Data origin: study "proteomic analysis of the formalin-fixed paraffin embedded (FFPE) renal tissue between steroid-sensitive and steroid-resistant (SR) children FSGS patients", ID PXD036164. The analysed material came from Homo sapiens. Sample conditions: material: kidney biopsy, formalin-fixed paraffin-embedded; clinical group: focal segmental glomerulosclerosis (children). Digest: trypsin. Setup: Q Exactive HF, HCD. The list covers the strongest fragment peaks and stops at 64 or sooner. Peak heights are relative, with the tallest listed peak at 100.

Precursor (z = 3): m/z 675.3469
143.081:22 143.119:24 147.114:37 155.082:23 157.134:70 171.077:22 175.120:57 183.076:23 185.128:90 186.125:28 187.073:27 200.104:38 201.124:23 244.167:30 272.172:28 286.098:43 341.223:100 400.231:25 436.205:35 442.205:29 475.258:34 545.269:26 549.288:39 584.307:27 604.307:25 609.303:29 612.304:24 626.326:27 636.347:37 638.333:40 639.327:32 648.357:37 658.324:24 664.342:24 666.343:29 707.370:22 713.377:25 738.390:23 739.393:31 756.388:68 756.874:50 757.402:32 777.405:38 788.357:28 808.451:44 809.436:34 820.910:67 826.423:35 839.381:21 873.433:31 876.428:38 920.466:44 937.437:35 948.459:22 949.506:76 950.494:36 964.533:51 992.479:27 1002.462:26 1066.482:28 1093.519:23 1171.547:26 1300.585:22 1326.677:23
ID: LAAQEGQFTEPRPEEPPK - high
Mods: none | Elemental formula: C89H138N24O30 | Calculated monoisotopic mass: 2023.0011 Da | Mass error: +8.8 ppm | Intensity explained: 32% | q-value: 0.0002 | Protein match: Unconventional myosin-VIIb (MYO7B, Q6PIF6) | Position in protein: 1588-1605 | Neutral mass: 2023.019 Da
Peak assignments:
y1 147.114
a2 157.134
b2 185.128
y2 244.167
y3 341.223
y8^2 475.258
int PRPEE 609.303
b13^2 713.377
y13^2 756.388
y14^2 820.910
y15-NH3^2 876.428
y16^2 920.466
y8 949.506
y11 1326.677